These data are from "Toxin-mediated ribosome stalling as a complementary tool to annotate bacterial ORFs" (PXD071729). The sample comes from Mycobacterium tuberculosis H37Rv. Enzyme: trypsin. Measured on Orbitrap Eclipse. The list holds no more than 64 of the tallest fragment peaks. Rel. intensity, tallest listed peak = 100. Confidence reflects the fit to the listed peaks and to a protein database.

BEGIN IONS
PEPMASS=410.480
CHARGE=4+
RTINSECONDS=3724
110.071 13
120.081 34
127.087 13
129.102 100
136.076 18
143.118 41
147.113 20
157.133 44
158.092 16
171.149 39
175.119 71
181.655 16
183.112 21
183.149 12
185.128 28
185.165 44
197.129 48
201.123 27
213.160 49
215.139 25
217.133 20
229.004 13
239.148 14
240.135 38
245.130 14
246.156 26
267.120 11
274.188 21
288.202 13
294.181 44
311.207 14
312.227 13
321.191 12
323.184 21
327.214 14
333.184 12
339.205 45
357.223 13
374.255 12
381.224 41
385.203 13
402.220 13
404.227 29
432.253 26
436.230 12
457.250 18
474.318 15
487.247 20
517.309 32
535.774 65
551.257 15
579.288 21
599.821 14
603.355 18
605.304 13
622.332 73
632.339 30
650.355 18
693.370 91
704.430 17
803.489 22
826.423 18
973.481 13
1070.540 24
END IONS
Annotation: y1 at 175.119 | y2 at 246.156 | y3 at 333.184 | y4 at 404.227 | y5 at 517.309 | y6 at 632.339 | y7^2+ at 385.203 | y8 at 826.423 | y9 at 973.481 | y9^2+ at 487.247 | y10 at 1070.540 | y10^2+ at 535.774 | y11^2+ at 599.821 | b3 at 312.227 | y1-NH3 at 158.092 | a2 at 171.149 | imm H at 110.071 | imm F at 120.081
Proposed sequence: VVIEKPFGHDLASAR
Conf.: firm, 98%
Modifications: none | Molecular formula: C74H119N21O21 | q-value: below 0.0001 | Neutral mass: 1637.891 Da | Residues the ladder does not order: V1-I3